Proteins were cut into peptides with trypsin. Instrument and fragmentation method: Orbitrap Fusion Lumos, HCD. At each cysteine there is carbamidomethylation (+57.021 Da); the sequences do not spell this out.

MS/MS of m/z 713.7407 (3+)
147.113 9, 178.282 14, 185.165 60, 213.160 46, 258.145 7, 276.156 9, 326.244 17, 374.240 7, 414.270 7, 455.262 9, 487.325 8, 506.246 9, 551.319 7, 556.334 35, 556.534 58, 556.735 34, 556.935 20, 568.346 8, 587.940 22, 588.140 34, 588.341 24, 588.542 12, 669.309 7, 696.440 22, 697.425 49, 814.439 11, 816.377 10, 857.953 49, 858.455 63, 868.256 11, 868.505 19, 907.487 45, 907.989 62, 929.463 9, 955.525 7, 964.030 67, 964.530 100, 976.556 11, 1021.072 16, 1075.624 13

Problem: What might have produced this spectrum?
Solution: VLLVSTLQRSLLFYTEEK, 99%

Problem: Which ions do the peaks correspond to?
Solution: 147.113 y1; 185.165 a2; 213.160 b2; 258.145 y2-H2O; 276.156 y2; 326.244 b3; 506.246 y4; 669.309 y5; 814.439 y13²⁺; 816.377 y6; 857.953 y14²⁺; 858.455 y14²⁺ 13C; 907.487 y15²⁺; 907.989 y15²⁺ 13C; 929.463 y7; 955.525 y16-NH3²⁺; 964.030 y16²⁺; 964.530 y16²⁺ 13C